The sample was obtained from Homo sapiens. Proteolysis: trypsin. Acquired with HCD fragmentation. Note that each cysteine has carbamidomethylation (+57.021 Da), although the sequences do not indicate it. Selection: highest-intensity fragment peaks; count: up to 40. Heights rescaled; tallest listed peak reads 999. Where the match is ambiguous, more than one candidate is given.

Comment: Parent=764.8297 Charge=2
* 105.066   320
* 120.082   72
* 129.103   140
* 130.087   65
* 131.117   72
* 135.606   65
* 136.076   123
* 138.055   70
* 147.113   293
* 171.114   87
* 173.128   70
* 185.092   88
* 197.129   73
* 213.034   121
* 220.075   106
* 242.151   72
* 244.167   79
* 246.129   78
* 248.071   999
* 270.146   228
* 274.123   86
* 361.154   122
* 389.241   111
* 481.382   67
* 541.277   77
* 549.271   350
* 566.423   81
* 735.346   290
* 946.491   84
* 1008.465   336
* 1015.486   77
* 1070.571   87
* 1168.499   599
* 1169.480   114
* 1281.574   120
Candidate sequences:
1. SCICCLWCLEK [99%]
Formula: C63H101N17O19S4 | Backbone bonds with an ion: 7 of 10 | Species: Homo sapiens
Explained peaks:
* 105.066   320 none
* 120.082   72 none
* 129.103   140 y1-H2O
* 130.087   65 y1-NH3
* 131.117   72 none
* 135.606   65 none
* 136.076   123 none
* 138.055   70 none
* 147.113   293 y1
* 171.114   87 none
* 173.128   70 none
* 185.092   88 none
* 197.129   73 none
* 213.034   121 none
* 220.075   106 a2
* 242.151   72 none
* 244.167   79 none
* 246.129   78 internal-CI-CO
* 248.071   999 b2
* 270.146   228 none
* 274.123   86 internal-CI
* 361.154   122 b3
* 389.241   111 y3
* 481.382   67 none
* 541.277   77 none
* 549.271   350 y4
* 566.423   81 none
* 735.346   290 y5
* 946.491   84 none
* 1008.465   336 y7
* 1015.486   77 none
* 1070.571   87 none
* 1168.499   599 y8
* 1169.480   114 none
* 1281.574   120 y9